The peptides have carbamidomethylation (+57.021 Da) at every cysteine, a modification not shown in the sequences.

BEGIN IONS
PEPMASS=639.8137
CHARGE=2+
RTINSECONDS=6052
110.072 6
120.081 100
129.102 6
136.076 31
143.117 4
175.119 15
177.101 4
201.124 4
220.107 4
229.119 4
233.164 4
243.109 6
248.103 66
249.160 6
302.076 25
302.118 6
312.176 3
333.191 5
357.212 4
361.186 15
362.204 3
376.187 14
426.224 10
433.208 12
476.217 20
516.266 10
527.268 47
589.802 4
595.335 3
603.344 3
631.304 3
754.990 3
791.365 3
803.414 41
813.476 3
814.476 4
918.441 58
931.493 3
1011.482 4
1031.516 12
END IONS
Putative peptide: [+43.0058]-GFLDYITNHR
ID confidence: 0.85
Next best: nothing close
Modified residues: carbamylation on the N-terminus; Chemical formula: C57H83N17O17; Calculated mass: 1277.6153 Da; Precursor mass error: -1.9 ppm; Share of listed intensity explained: 82%; Cleavages seen: 8 of 9; Precursor neutral mass: 1277.613 Da
Marked peaks: 120.081 imm F | 248.103 b2 | 918.441 y7 | 527.268 y4 | 803.414 y6 | 136.076 imm Y | 476.217 b4 | 175.119 y1 | 361.186 b3 | 376.187 int. FLD | 1031.516 y8 | 516.266 y8^2+ | 426.224 y3 | 110.072 imm H | 333.191 a3 | 229.119 int. LD | 201.124 int. LD-CO | 220.107 a2 | 589.802 y9^2+ | 312.176 y2 | 631.304 precursor-NH3^2+

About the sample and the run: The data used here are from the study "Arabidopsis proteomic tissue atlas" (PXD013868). The sample was prepared from Arabidopsis thaliana. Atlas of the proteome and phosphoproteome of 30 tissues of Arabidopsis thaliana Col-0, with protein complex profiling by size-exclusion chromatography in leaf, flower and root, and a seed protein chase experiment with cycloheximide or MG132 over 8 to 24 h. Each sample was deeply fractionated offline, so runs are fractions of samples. The sample: strain: Columbia-0; genotype: wild type. Digestion enzyme: trypsin. The mass spectrometer used was Q Exactive HF, with HCD as the fragmentation method.